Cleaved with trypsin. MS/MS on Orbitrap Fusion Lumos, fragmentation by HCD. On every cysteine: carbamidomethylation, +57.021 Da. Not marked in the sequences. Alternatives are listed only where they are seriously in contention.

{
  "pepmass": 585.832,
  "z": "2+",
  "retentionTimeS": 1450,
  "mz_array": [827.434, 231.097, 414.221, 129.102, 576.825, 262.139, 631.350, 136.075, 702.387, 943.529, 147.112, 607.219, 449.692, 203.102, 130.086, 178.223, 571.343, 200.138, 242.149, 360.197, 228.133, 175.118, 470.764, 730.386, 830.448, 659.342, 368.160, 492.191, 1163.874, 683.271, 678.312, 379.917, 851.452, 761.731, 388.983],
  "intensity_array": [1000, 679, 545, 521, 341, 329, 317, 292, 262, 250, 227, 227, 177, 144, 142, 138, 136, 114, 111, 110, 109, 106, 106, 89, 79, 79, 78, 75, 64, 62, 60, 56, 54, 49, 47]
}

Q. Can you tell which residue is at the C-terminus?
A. That is arginine (R).

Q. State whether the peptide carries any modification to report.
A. None.

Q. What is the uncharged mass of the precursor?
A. Applying (m/z − 1.00728) × 2 yields 1169.649 Da.

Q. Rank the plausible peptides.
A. QVLQAGTIGGAR (very strong)

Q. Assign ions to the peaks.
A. 175.118 (y1), 200.138 (a2), 228.133 (b2), 360.197 (y4), 576.825 (p-H2O²⁺), 631.350 (y7), 702.387 (y8), 830.448 (y9), 851.452 (b9-NH3), 943.529 (y10)

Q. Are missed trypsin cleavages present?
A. Missed sites: 0.

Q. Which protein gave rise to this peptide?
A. Hydroxydechloroatrazine ethylaminohydrolase (MSMEG_1297, A0QRZ9), residues 353 to 364.

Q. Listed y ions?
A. y1, y4, y7, y8, y9 and y10.

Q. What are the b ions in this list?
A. b2.